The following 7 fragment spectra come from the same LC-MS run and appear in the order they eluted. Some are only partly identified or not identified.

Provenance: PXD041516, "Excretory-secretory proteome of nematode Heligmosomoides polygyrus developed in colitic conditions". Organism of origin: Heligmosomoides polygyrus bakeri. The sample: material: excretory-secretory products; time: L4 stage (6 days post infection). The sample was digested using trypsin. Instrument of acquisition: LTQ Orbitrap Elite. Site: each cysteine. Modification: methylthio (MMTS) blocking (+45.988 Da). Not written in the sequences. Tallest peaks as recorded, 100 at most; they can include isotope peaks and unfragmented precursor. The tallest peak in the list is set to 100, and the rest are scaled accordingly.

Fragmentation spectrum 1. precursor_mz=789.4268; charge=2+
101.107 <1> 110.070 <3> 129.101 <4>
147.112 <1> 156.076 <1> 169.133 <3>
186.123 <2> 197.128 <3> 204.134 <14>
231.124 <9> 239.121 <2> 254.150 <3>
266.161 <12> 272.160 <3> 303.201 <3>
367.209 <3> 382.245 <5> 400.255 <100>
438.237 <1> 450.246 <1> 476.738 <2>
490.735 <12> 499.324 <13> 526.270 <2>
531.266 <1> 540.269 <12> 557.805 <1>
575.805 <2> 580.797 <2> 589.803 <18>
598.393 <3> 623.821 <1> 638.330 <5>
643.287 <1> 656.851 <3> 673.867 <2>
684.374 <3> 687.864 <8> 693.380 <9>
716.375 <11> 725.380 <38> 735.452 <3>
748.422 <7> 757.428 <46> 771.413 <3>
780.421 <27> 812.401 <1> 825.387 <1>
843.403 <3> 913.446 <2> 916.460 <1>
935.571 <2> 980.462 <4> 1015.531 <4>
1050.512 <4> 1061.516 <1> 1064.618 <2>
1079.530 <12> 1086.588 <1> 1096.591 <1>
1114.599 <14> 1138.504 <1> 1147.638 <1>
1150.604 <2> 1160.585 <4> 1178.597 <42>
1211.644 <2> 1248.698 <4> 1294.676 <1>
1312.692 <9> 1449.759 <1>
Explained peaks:
400.255 → y4
757.428 → precursor-CH4SO++
1178.597 → b10
725.380 → y13++
780.421 → precursor-H2O++
589.803 → b10++
1114.599 → b10-CH4SO
204.134 → y2
499.324 → y5
540.269 → b9++
490.735 → b8++
266.161 → b2
1079.530 → b9
716.375 → b13++
693.380 → y13-CH4SO++
1312.692 → y12
687.864 → b12++
382.245 → y4-H2O
638.330 → b11++
1248.698 → y12-CH4SO
980.462 → b8
1015.531 → b9-CH4SO
1160.585 → b10-H2O
129.101 → y1-H2O
656.851 → y12++
735.452 → y7
303.201 → y3
843.403 → b7
197.128 → int. VP
110.070 → imm. H
254.150 → int. PVG
598.393 → y6
367.209 → b3
169.133 → int. VP-CO
1150.604 → a10
1211.644 → y11
580.797 → b10-H2O++
935.571 → y9
186.123 → y2-H2O
1064.618 → y10
643.287 → b5
916.460 → b8-CH4SO
1061.516 → b9-H2O
1294.676 → y12-H2O
531.266 → b9-H2O++
147.112 → y1
1449.759 → y13
825.387 → b7-H2O
450.246 → b4-CH4SO
101.107 → a1
Peptide call: KHTM(ox)ESLHVVPVGK
Estimated probability: 75%

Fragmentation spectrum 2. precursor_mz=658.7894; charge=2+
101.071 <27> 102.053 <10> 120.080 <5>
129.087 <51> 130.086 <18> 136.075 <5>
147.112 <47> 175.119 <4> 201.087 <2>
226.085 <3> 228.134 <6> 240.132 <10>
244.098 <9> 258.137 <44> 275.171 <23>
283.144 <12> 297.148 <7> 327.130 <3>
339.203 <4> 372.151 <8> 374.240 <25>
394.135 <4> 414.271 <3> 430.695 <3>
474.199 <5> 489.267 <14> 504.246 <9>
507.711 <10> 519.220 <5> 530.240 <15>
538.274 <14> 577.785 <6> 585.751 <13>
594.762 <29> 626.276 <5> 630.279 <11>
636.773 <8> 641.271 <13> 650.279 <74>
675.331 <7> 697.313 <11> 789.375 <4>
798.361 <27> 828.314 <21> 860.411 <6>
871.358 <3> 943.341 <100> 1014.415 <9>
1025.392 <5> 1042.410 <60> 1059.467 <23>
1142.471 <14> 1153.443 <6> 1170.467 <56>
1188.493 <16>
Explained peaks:
943.341 → b9
650.279 → precursor-NH3++
1042.410 → b10
1170.467 → b11
147.112 → y1
594.762 → y10++
798.361 → y7
101.071 → a2
374.240 → y3
275.171 → y2
1059.467 → y9
828.314 → b8
130.086 → y1-NH3
530.240 → y9++
489.267 → y4
1142.471 → a11
585.751 → y10-H2O++
630.279 → y11++
697.313 → y6
1014.415 → a10
372.151 → b4
228.134 → int. VQ
1153.443 → b11-NH3
120.080 → imm. F
519.220 → b5
1025.392 → b10-NH3
626.276 → y5
201.087 → int. AE
Peptide call: GAENFTADDVQK plus a sodium ion in place of a proton (+21.982 Da), site not determined
Estimated probability: 90%
From protein: GLOBIN domain-containing protein (HPBE_LOCUS208, A0A183F277)
Protein positions: 45-56

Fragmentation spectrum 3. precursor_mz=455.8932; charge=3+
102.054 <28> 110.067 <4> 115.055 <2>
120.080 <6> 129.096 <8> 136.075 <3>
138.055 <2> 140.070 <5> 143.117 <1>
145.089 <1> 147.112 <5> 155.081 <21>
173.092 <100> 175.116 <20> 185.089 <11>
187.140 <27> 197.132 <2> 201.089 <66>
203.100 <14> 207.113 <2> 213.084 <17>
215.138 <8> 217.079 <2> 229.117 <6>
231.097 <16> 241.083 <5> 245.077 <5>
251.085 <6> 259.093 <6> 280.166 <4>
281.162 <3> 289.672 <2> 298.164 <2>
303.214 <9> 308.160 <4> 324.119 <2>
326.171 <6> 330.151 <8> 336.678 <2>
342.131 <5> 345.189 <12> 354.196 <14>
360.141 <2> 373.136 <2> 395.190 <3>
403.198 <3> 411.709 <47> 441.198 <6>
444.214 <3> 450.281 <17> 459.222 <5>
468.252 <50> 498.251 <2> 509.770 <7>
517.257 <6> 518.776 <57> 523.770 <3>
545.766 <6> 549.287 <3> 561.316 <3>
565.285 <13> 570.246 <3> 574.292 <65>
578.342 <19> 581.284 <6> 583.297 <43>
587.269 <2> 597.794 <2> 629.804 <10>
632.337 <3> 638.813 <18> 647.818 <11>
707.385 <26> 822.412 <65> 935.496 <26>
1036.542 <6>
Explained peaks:
173.092 → a2
201.089 → b2
574.292 → y9-H2O++
822.412 → y6
518.776 → y8++
468.252 → y7++
411.709 → y6++
583.297 → y9++
102.054 → imm. E
707.385 → y5
935.496 → y7
578.342 → y4
638.813 → y10-H2O++
450.281 → y3
231.097 → int. ET
354.196 → y5++
345.189 → y5-H2O++
647.818 → y10++
303.214 → y2
215.138 → int. TL
509.770 → y8-H2O++
1036.542 → y8
229.117 → int. LD
259.093 → int. EE
120.080 → imm. F
245.077 → int. DE
342.131 → int. EET-H2O
241.083 → int. EE-H2O
403.198 → y6-NH3++
561.316 → y4-NH3
281.162 → y4-NH3++
360.141 → int. EET
587.269 → b10-H2O++
289.672 → y4++
373.136 → int. DEQ
Peptide call: AEETLDEQFKR
Estimated probability: 99%
Molecular formula: C58H92N16O22
Bonds covered: 9 of 10
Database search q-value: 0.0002
Termini: one end was not made by the enzyme
Order not fixed by the main ion series: K10-R11

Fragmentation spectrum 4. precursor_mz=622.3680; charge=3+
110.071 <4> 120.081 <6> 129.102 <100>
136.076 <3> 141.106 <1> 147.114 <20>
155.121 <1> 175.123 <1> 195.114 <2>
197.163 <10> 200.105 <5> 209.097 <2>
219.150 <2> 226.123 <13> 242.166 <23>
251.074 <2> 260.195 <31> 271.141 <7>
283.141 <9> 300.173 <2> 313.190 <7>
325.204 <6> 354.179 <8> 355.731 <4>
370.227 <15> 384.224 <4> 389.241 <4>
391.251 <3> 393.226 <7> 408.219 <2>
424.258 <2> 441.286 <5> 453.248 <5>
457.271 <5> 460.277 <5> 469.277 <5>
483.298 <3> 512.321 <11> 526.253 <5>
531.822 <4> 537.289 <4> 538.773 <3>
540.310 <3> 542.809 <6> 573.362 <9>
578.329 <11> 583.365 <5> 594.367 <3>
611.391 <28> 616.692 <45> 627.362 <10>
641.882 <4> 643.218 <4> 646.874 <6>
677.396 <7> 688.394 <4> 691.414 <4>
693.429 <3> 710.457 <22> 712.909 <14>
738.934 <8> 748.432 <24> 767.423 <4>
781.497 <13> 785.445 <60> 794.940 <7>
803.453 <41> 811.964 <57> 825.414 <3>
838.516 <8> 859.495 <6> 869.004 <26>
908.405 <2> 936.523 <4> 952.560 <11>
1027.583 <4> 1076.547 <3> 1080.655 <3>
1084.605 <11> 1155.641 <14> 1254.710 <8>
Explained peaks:
129.102 → y1-H2O
785.445 → y7
616.692 → precursor-NH3+++
803.453 → b16++
260.195 → y2
611.391 → b6
869.004 → y17++
748.432 → y15++
710.457 → b7
147.114 → y1
712.909 → y14++
1155.641 → y11
781.497 → b8
952.560 → b10
1084.605 → y10
578.329 → y11++
512.321 → b5
573.362 → y5
1254.710 → y12
738.934 → b15++
838.516 → b9
677.396 → y13++
393.226 → y7++
313.190 → int. IQA
794.940 → b16-NH3++
271.141 → int. QAA
646.874 → b13++
542.809 → y10++
441.286 → b4
200.105 → int. QA
457.271 → y8++
526.253 → int. PN(deam)LAE
460.277 → y4
531.822 → b11-H2O++
389.241 → y3
384.224 → y7-H2O++
767.423 → y7-H2O
355.731 → b7++
688.394 → y6
1027.583 → y9
594.367 → b6-NH3
1080.655 → b11
391.251 → b8++
693.429 → b7-NH3
424.258 → b4-NH3
Peptide call: KIQAAVVAGNKPN(deam)LAELK
Estimated probability: 99%
Molecular formula: C83H145N23O25
Bonds covered: 16 of 17
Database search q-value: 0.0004
From protein: Fatty-acid and retinol-binding protein 1 (HPBE_LOCUS23575, A0A183GLK6)
Protein positions: 115-132
Order not fixed by the main ion series: I2-Q3

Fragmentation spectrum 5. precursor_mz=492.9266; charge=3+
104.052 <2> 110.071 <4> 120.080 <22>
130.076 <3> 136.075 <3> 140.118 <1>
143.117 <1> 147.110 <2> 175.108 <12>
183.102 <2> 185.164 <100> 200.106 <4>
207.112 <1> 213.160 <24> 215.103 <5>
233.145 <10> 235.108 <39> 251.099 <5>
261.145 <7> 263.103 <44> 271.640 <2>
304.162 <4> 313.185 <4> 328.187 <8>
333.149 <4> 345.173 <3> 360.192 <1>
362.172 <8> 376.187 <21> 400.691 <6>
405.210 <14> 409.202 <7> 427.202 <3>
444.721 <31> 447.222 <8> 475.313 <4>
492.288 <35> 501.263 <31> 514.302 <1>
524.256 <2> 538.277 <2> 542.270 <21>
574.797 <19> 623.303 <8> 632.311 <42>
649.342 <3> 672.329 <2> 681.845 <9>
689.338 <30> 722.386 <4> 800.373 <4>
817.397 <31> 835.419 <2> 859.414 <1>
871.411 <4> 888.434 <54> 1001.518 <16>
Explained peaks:
185.164 → a2
888.434 → y7
263.103 → int. DF
632.311 → y10++
235.108 → int. DF-CO
817.397 → y6
444.721 → y7++
501.263 → y8++
689.338 → y5
213.160 → b2
120.080 → imm. F
376.187 → int. DFL
542.270 → y4
574.797 → y9++
1001.518 → y8
405.210 → y3
681.845 → y11++
328.187 → b3
362.172 → int. VDF
447.222 → int. DFLA
623.303 → y10-H2O++
409.202 → y6++
400.691 → y6-NH3++
215.103 → int. VD
800.373 → y6-NH3
871.411 → y7-NH3
304.162 → y2
110.071 → imm. H
313.185 → int. LAQ
345.173 → y5++
271.640 → y4++
524.256 → y4-H2O
Peptide call: LVDFLAQFHTER selected as M+1
Estimated probability: 99%
Molecular formula: C68H102N18O19
Bonds covered: 10 of 11
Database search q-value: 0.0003
From protein: Calcium-binding protein 39 (HPBE_LOCUS12009, A0A183FUU5)
Protein positions: 302-313
Order not fixed by the main ion series: E11-R12

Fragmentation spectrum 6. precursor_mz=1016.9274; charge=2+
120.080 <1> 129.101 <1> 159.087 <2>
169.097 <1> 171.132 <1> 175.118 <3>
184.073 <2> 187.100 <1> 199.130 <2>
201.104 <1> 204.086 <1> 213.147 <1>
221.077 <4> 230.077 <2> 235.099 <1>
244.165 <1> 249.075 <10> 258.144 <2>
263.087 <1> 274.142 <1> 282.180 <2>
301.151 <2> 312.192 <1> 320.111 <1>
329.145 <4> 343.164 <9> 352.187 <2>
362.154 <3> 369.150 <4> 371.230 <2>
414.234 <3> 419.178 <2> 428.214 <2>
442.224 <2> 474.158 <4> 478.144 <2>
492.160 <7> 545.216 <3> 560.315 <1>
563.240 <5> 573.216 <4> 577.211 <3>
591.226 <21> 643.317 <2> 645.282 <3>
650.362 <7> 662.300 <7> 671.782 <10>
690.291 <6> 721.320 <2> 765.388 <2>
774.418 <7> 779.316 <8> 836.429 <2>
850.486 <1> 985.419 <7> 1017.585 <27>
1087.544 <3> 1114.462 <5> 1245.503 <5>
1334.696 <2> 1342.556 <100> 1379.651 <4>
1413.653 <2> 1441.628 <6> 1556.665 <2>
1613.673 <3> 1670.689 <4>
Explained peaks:
1342.556 → y11
591.226 → b6
671.782 → y11++
249.075 → b2
343.164 → int. LGGD
650.362 → y5
985.419 → y8
662.300 → a7
1441.628 → y12
690.291 → b7
1114.462 → y9
1245.503 → y10
1670.689 → y15
221.077 → a2
573.216 → b6-H2O
329.145 → int. GGDV
362.154 → b3
175.118 → y1
1613.673 → y14
836.429 → y7
1556.665 → y13
765.388 → y6
230.077 → int. GGD
721.320 → y12++
419.178 → b4
120.080 → imm. F
263.087 → int. CL
320.111 → int. CLG
Peptide call: VCLGGDVPMECADSQFIR selected as M+1
Estimated probability: 99%
Molecular formula: C83H134N22O27S5
Bonds covered: 13 of 17
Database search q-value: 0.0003
From protein: PAN domain protein (HPBE_LOCUS12, A0A183F1S4)
Protein positions: 146-163
Order not fixed by the main ion series: V1-C2, S14-I17

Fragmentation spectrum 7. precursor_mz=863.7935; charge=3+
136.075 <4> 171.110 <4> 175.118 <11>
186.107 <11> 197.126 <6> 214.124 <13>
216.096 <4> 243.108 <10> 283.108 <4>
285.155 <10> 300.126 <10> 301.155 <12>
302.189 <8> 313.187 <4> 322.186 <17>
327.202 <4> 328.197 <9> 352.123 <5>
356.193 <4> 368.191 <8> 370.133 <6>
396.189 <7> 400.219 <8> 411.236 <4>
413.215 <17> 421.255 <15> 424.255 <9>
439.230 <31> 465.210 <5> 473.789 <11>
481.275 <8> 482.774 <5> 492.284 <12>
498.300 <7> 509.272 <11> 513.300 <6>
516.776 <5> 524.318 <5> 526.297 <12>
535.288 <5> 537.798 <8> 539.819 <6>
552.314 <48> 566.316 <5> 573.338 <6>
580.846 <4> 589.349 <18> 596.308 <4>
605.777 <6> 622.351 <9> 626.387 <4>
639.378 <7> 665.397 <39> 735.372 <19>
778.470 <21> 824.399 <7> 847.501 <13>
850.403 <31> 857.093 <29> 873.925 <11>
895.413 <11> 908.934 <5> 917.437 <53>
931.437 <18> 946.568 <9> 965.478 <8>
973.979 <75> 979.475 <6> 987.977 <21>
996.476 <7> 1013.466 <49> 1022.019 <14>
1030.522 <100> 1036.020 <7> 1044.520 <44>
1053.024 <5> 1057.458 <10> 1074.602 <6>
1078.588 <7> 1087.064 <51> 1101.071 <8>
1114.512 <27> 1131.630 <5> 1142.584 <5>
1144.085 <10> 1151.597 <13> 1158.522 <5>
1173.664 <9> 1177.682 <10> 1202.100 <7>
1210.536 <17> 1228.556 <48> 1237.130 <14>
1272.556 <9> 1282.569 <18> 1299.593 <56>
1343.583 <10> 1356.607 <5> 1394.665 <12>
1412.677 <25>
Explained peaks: no ion series assigned
Peptide call: none found